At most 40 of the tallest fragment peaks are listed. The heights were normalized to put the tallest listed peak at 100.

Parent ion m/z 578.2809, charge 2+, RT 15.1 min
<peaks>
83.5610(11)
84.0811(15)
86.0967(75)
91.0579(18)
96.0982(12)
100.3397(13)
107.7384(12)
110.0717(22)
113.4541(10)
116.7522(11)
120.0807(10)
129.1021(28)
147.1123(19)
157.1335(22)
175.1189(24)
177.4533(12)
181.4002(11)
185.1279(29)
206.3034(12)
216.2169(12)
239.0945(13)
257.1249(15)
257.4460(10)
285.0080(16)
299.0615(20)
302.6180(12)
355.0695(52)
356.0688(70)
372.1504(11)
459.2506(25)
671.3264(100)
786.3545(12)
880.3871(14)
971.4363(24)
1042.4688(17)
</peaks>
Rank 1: LAGQDPDFHR
Conf.: 0.50
Competing matches: IAGQDPDFHR [0.50]
Leucine and isoleucine cannot be told apart here.
Precursor neutral mass: 1154.547 Da
Fragment matches for the leading candidate: y5+ = 671.33, imm(L/I) = 86.10, b2+ = 185.13, y3+ = 459.25, y1+ = 175.12, y8+ = 971.44, imm(H) = 110.07, a2+ = 157.13, y9+ = 1042.47, internal-AGQ = 257.12, y6+ = 786.35, internal-AGQD = 372.15, imm(F) = 120.08

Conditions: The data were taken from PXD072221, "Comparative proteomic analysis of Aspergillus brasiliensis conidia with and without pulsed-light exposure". Species: Aspergillus brasiliensis CBS 101740. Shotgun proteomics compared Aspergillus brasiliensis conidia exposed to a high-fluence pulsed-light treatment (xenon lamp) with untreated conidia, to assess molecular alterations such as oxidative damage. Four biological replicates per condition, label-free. Sample details: strain: CBS 101740; material: conidia; treatment: untreated control; dose: 0 J/cm2. Enzyme: trypsin. Acquired on Q Exactive HF.